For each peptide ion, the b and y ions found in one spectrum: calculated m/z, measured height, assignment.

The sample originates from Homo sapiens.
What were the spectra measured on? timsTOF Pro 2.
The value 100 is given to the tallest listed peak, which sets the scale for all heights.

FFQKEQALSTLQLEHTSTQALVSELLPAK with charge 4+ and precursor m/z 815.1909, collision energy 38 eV
218.150 14 y(2)
315.203 100 y(3)
423.203 42 b(3)
428.287 30 y(4)
440.222 13 b(7)++
496.764 29 b(8)++
540.280 17 b(9)++
541.371 22 y(5)
551.298 6 b(4)
670.413 51 y(6)
680.340 17 b(5)
711.375 37 b(12)++
757.445 59 y(7)
767.917 20 b(13)++
856.514 34 y(8)
879.436 35 b(7)
951.491 40 b(16)++
969.598 6 y(9)
983.036 38 y(18)++
992.520 19 b(8)
995.007 31 b(17)++
1040.635 49 y(10)
1045.531 24 b(18)++
1079.552 12 b(9)
1090.102 22 y(20)++
1109.561 20 b(19)++
1133.618 6 y(21)++
1145.079 54 b(20)++
1168.694 7 y(11)
1180.600 15 b(10)
1201.621 12 b(21)++

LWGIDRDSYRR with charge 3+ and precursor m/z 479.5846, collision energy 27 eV
247.645 31 y(3)++
291.161 19 y(4)++
300.171 8 b(2)
348.675 29 y(5)++
357.192 33 b(3)
426.725 15 y(6)++
494.283 56 y(3)
540.781 21 y(8)++
569.292 100 y(9)++
581.315 42 y(4)
662.331 60 y(10)++
696.342 31 y(5)
741.404 10 b(6)

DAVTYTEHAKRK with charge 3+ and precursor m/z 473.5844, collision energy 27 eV
384.727 100 y(6)++
431.309 12 y(3)
435.251 64 y(7)++
502.346 68 y(4)
516.783 55 y(8)++
567.307 89 y(9)++
616.841 44 y(10)++
639.405 37 y(5)
768.448 26 y(6)
869.495 24 y(7)
1032.558 22 y(8)

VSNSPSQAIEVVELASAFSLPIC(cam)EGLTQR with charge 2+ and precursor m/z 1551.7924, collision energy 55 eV
404.225 58 y(3)
574.331 85 y(5)
771.363 18 b(8)
863.404 38 y(7)
1073.541 39 y(9)
1186.625 100 y(10)
1211.627 47 b(12)
1273.657 42 y(11)
1420.725 45 y(12)
1524.790 44 b(15)
1578.794 15 y(14)

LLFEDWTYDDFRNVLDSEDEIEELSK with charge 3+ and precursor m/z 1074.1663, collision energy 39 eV
227.175 59 b(2)
347.229 33 y(3)
476.271 35 y(4)
618.313 44 b(5)
703.830 75 y(12)++
718.398 31 y(6)
804.393 53 b(6)
847.441 36 y(7)
858.389 79 b(13)++
888.437 15 y(15)++
905.440 29 b(7)
907.923 68 b(14)++
961.971 53 y(16)++
962.468 16 y(8)
1068.504 35 b(8)
1076.998 31 y(18)++
1091.510 76 y(9)
1178.542 13 y(10)
1209.053 56 y(20)++
1252.050 67 b(20)++
1293.569 40 y(11)
1302.093 15 y(21)++
1359.606 100 y(22)++
1406.653 37 y(12)
1424.128 65 y(23)++
1437.635 41 b(23)++
1497.662 15 y(24)++

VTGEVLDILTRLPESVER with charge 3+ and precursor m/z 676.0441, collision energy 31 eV
201.123 17 b(2)
258.145 6 b(3)
358.682 8 y(6)++
387.187 20 b(4)
486.256 5 b(5)
490.262 7 y(4)
493.275 33 y(8)++
543.799 8 y(9)++
599.340 3 b(6)
599.346 7 b(11)++
600.341 37 y(10)++
619.305 9 y(5)
656.883 30 y(11)++
714.367 5 b(7)
714.396 62 y(12)++
716.357 18 y(6)
770.938 59 y(13)++
820.473 36 y(14)++
829.441 9 y(7)
884.994 14 y(15)++
913.505 100 y(16)++
964.028 50 y(17)++
1199.674 5 y(10)
1310.768 5 b(12)

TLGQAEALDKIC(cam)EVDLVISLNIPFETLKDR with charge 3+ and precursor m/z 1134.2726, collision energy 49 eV
503.272 53 y(8)++
784.420 22 b(8)
822.401 45 b(15)++
928.477 45 b(17)++
1005.536 96 y(8)
1028.535 22 b(19)++
1085.077 100 b(20)++
1118.620 31 y(9)
1345.747 49 y(11)
1432.779 41 y(12)